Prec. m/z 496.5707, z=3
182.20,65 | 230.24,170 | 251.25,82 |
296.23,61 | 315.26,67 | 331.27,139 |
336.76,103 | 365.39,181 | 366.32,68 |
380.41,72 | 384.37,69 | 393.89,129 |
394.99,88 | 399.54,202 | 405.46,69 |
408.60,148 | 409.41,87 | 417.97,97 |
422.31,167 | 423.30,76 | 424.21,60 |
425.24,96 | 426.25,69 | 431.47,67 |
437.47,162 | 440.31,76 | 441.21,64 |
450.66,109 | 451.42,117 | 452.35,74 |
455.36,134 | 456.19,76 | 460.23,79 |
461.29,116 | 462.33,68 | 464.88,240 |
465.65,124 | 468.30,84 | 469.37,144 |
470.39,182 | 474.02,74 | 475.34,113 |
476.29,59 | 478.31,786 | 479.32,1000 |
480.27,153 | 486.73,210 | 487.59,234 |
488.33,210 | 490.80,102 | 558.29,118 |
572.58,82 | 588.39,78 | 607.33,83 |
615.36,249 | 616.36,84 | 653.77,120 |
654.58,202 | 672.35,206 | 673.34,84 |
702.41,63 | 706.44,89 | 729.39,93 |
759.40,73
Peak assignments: 182.20: y1; 365.39: y7²⁺; 380.41: b9²⁺; 393.89: y8²⁺; 422.31: y9²⁺; 437.47: b11²⁺; 450.66: y10²⁺; 490.80: prec-H2O³⁺; 558.29: y4; 572.58: b14²⁺; 588.39: b6; 615.36: y5; 616.36: y5 isotope; 653.77: b15²⁺; 672.35: y6; 673.34: y6 isotope; 702.41: b8; 729.39: y7; 759.40: b9
Peptide call: VKM(ox)AAAGGGGGGGRYY, 0.99
PTMs: oxidation on M3
Molecular formula: C63H98N20O20S
Monoisotopic mass: 1486.6987 Da
Intensity explained: 25%
Backbone bonds with an ion: 9 of 15
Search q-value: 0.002
Source protein: Heterogeneous nuclear ribonucleoprotein L (HNRNPL, P14866)
Protein's organism: Homo sapiens
Measured neutral mass: 1486.690 Da
Peptide ends: one end was not made by the enzyme
Residues the ladder does not order: V1-A6, G13-R14

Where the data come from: The sample originates from Homo sapiens. The protein sample was treated with chymotrypsin for digestion. Spectra from Orbitrap Fusion Lumos, fragmentation method CID. Fragment m/z values are accurate only to about 0.5.